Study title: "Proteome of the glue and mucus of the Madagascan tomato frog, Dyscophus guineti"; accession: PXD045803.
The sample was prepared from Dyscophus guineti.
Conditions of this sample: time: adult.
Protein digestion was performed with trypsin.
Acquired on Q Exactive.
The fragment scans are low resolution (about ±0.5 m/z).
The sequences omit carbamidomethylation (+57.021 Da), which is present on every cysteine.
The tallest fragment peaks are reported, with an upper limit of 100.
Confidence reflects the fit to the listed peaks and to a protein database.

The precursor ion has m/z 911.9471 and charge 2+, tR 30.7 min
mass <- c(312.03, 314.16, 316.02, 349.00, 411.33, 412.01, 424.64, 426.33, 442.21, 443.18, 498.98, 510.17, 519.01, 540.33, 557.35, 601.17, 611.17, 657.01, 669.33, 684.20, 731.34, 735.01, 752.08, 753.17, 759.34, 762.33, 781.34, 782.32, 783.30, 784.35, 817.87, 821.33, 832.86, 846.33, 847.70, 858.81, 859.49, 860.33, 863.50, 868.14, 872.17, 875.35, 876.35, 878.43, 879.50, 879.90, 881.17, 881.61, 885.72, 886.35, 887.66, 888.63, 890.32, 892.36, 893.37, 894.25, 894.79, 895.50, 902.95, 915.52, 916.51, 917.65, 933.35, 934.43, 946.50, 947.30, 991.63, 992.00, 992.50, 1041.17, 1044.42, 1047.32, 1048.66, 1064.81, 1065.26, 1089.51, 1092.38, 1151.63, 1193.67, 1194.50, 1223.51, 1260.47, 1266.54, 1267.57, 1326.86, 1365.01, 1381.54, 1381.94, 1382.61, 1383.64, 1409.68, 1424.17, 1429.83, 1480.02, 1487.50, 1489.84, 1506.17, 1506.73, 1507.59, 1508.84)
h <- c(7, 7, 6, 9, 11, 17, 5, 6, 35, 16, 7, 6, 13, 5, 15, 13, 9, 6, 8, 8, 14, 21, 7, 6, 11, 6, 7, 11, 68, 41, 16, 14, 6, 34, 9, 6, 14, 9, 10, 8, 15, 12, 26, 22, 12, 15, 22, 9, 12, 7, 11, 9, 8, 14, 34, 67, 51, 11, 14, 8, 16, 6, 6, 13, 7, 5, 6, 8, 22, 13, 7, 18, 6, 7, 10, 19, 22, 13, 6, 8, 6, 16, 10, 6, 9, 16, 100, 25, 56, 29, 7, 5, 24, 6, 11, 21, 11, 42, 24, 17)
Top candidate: GMKPWMTIGTYDPPTK (firm)
Precursor error: +0.2 ppm; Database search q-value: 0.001; Residues whose order the peaks leave open: G1-M2, T10-Y11, P13-K16
Peak labels: {"442.21": "y4", "540.33": "y5-NH3", "557.35": "y5", "731.34": "b6", "817.87": "y14++", "821.33": "y7", "878.43": "y8", "879.50": "y8 M+1", "902.95": "p-H2O++", "991.63": "y9", "1092.38": "y10", "1223.51": "y11", "1266.54": "b11", "1267.57": "b11 M+1", "1381.54": "b12", "1409.68": "y12", "1506.73": "y13", "1507.59": "y13 M+1"}